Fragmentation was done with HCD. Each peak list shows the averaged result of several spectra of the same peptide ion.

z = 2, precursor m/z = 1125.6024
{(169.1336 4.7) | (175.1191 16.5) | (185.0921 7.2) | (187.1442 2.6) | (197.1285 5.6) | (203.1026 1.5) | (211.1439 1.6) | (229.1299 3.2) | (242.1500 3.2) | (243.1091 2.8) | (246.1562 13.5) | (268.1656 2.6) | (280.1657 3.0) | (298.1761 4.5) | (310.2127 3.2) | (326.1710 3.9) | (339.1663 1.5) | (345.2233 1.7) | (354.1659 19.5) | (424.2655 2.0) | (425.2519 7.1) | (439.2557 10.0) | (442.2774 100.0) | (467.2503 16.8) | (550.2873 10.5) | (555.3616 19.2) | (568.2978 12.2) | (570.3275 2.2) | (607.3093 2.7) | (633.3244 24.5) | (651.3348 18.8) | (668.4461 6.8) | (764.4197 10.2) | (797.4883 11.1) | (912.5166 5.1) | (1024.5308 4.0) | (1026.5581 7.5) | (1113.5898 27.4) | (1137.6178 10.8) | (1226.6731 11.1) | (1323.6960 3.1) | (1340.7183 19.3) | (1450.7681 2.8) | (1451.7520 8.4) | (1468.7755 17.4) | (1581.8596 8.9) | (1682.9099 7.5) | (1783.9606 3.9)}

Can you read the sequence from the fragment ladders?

Precursor record: m/z 1125.6024 | charge 2+ | neutral mass 2249.190 Da.

y ions in order from the C-terminus, measured from water plus a proton (19.018):
y1 175.1191: +156.1013 = R
y2 246.1562: +71.0371 = A
y3 345.2233: +99.0671 = V
y4 442.2774: +97.0541 = P
y5 555.3616: +113.0842 = L/I
y6 668.4461: +113.0845 = L/I
y7 797.4883: +129.0422 = E
y8 912.5166: +115.0283 = D
y9 1026.5581: +114.0415 = N
y10 1113.5898: +87.0317 = S
y11 1226.6731: +113.0833 = L/I
y12 1340.7183: +114.0452 = N
y13 1468.7755: +128.0572 = Q
y14 1581.8596: +113.0841 = L/I
y15 1682.9099: +101.0503 = T
y16 1783.9606: +101.0507 = T
Beyond the last y ion, up to the whole peptide (MH+): 466.24 = a gap that this step does not resolve

Stepping through the b ions from the N-terminus, beginning from a proton (1.007):
b 354.1659: +353.1586 = a gap that this step does not resolve
b 467.2503: +113.0844 = L/I
b 568.2978: +101.0475 = T
b 1024.5308: +456.2330 = a gap that this step does not resolve
b 1137.6178: +113.0870 = L/I

Result: [353.1586 Da]LTTLQNLSNDELLPVAR, incomplete where a mass is shown. L = Leu or Ile.

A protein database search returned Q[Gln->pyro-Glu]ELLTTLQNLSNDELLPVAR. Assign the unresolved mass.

353.1586: Q[Gln->pyro-Glu]EL, 353.159 by calculation
Whole peptide: calculated 2249.190 Da, measured 2249.190.

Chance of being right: 0.99
Ions assigned:
  175.1191 y1
  246.1562 y2
  345.2233 y3
  442.2774 y4
  555.3616 y5
  668.4461 y6
  797.4883 y7
  912.5166 y8
  1026.5581 y9
  1113.5898 y10
  1226.6731 y11
  1340.7183 y12
  1468.7755 y13
  1581.8596 y14
  1682.9099 y15
  1783.9606 y16
  354.1659 b3
  467.2503 b4
  568.2978 b5
  1024.5308 b9
  1137.6178 b10
  229.1299 y2-NH3
  424.2655 y4-H2O
  425.2519 y4-NH3
  1323.6960 y12-NH3
  1450.7681 y13-H2O
  1451.7520 y13-NH3
  550.2873 b5-H2O
  651.3348 b6-H2O
  764.4197 b7-H2O
  326.1710 a3
  439.2557 a4
  169.1336 int PV-CO
  185.0921 int TT-H2O
  197.1285 int PV
  203.1026 int TT
  211.1439 int LP
  242.1500 int LQ
  243.1091 int QN
  268.1656 int PVA
  310.2127 int LPV